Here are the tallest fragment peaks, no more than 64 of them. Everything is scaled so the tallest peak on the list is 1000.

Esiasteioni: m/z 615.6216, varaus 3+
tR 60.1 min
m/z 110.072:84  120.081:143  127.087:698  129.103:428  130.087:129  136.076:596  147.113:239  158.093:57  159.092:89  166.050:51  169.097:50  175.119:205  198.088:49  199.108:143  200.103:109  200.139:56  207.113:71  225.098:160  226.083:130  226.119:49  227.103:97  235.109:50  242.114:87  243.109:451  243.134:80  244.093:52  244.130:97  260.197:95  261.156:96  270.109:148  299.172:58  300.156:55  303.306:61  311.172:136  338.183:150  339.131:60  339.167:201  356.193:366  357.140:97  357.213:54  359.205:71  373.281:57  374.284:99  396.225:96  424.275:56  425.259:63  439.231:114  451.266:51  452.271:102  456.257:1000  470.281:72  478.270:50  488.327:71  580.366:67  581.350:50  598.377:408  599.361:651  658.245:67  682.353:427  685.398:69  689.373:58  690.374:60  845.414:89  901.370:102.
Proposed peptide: [+57.0215]-PDSWDKDVYPEPPSR (70%); or anything else (30%)
Observed mass: 1843.843 Da
Peak annotations: a1 at 127.087, immonium Y at 136.076, y1-NH3 at 158.093, immonium W at 159.092, y1 at 175.119, a2 at 242.114, b2 at 270.109, b3-H2O at 339.131, b3 at 357.140, y3 at 359.205, y4-NH3 at 439.231, y4 at 456.257, b5 at 658.245, y6 at 682.353, y7 at 845.414, b7 at 901.370

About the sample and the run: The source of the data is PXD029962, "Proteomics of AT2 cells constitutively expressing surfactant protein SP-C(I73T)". The biological material was derived from Mus musculus. Recorded for this sample: strain: C57BL/6J; material: isolated lung alveolar type 2 cells; genotype: wild type (WT/CreERT). Protein cleavage by trypsin. Spectra were recorded on Q Exactive HF using HCD fragmentation.